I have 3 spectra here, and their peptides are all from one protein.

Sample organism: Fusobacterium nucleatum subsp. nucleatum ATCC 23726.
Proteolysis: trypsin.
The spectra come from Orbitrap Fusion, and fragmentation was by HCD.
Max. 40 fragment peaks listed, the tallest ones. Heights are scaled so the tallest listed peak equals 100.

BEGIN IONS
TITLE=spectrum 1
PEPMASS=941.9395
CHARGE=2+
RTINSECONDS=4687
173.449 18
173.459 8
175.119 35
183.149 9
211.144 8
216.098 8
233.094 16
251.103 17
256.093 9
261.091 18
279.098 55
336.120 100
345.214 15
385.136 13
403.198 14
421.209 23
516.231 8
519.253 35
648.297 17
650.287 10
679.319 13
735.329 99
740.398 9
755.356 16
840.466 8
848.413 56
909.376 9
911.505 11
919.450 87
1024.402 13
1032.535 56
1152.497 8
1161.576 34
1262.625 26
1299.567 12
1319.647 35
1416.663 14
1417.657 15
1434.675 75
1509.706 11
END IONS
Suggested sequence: MELPIFKDDDKESC(cam)R 0.99
Matched peaks: 175.119 y1, 233.094 a2, 261.091 b2, 650.287 y10(2+), 679.319 y5, 755.356 y12(2+), 909.376 y7, 1024.402 y8, 1152.497 y9, 1299.567 y10, 1509.706 y12
Probable co-eluting peptide: YDGLNGTELAISESQER (2+, m/z 941.44): 279.098 b2, 336.120 b3, 519.253 y4, 648.297 y5, 735.329 y6, 848.413 y7, 919.450 y8, 1032.535 y9, 1161.576 y10, 1262.625 y11, 1319.647 y12

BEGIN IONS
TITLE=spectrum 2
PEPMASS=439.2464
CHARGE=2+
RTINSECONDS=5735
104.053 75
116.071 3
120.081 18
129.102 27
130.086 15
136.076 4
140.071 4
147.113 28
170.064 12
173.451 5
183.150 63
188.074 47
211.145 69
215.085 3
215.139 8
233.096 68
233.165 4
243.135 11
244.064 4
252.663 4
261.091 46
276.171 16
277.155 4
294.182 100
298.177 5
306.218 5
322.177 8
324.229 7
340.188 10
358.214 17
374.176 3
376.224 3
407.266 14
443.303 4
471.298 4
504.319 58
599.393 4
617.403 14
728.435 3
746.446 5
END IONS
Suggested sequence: MELPIFK 0.99
Matched peaks: 104.053 immonium M, 120.081 immonium F, 129.102 y1-H2O, 130.086 y1-NH3, 147.113 y1, 183.150 int. LP-CO, 211.145 int. LP, 215.139 int. EL-CO, 233.096 a2, 243.135 int. EL, 252.663 y4(2+), 261.091 b2, 276.171 y2-H2O, 277.155 y2-NH3, 294.182 y2, 322.177 int. ELP-H2O, 324.229 int. LPI, 340.188 int. ELP, 358.214 int. PIF, 374.176 b3, 407.266 y3, 471.298 int. LPIF, 504.319 y4, 617.403 y5, 728.435 y6-H2O, 746.446 y6

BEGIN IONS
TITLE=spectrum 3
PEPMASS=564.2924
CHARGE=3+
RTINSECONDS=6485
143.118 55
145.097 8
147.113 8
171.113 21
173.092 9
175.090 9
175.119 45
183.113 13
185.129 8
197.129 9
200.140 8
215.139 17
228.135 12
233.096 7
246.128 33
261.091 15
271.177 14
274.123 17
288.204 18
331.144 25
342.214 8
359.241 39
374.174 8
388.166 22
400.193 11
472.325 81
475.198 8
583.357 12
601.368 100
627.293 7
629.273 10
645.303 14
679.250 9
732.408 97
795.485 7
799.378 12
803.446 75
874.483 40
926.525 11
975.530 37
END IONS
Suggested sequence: AVC(cam)LNSATAAMELALR 0.99
Matched peaks: 143.118 a2, 145.097 int. AT-CO, 171.113 b2, 173.092 int. AT, 175.119 y1, 185.129 int. LA, 200.140 int. LN-CO, 228.135 int. LN, 233.096 int. ME-CO, 246.128 int. C(cam)L-CO, 261.091 int. ME, 271.177 y2-NH3, 274.123 int. C(cam)L, 288.204 y2, 331.144 b3, 342.214 y3-NH3, 359.241 y3, 374.174 int. MEL, 388.166 int. C(cam)LN, 472.325 y4, 475.198 int. C(cam)LNS, 583.357 y5-H2O, 601.368 y5, 627.293 b6-H2O, 645.303 b6, 732.408 y6, 799.378 b8-H2O, 803.446 y7, 874.483 y8, 975.530 y9

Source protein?
DegT/DnrJ/EryC1/StrS aminotransferase family protein (HMPREF0397_1958, D5RFH3).

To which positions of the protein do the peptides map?
AVCLNSATAAMELALR (58-73), MELPIFK (308-314), MELPIFKDDDKESCR (308-322).

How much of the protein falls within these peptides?
covered=31; length=409 residues; coverage=8%